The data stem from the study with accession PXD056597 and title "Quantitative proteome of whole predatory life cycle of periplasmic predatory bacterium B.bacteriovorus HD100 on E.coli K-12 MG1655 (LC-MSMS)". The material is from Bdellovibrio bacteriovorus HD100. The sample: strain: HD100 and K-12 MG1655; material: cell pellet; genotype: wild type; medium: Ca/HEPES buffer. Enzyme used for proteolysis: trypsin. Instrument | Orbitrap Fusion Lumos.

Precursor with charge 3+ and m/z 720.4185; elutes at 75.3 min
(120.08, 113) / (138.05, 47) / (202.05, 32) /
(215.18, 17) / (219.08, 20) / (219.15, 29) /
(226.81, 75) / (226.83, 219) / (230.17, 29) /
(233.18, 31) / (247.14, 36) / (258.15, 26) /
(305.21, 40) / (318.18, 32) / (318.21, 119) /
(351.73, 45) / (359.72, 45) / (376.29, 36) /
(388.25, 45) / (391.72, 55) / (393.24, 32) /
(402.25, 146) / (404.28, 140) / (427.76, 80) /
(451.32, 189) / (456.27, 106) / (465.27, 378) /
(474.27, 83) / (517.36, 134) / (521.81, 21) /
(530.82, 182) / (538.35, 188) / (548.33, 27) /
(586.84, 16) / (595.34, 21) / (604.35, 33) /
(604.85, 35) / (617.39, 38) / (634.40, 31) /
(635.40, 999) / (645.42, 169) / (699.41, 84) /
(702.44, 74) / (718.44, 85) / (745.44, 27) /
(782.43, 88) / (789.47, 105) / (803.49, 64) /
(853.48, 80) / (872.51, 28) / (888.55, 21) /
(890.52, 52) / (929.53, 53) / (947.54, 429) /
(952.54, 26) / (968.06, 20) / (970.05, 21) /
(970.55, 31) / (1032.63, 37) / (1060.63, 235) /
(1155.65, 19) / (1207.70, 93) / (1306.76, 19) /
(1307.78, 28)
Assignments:
- Imm-F, 120.08
- internal-AM(+15.99), 219.08
- internal-FV-CO, 219.15
- internal-FV, 247.14
- internal-SGL, 258.15
- intact tag, 305.21
- internal-GLF, 318.18
- y3 2+, 318.21
- y4-CH4SO 2+, 359.72
- a1, 376.29
- y4 2+, 391.72
- b1, 404.28
- y1, 451.32
- b2, 517.36
- y2, 538.35
- y3-H2O, 617.39
- y3, 635.40
- b3, 645.42
- b4, 702.44
- y4-CH4SO, 718.44
- y4, 782.43
- y5-CH4SO, 789.47
- b5, 803.49
- y5, 853.48
- b6-H2O, 872.51
- y6-CH4SO, 888.55
- b6, 890.52
- b7-H2O, 929.53
- b7, 947.54
- y6, 952.54
- a8, 1032.63
- b8, 1060.63
- b9, 1207.70
- b10, 1306.76
Ranked matches:
1) (+304.21)-VIQGTSGLFVAM(+15.99)PSK(+304.21), very strong
Mods: a TMTpro tag on the N-terminus, oxidation on M12 and a TMTpro tag on K15
Calculated monoisotopic mass: 2158.2317 Da
Precursor mass error: +0.9 ppm
Bonds covered: 14 of 14
Protein: Putative septation protein SpoVG (spoVG, Q6MJH6)
Position in protein: 35-49
Species: Bdellovibrio bacteriovorus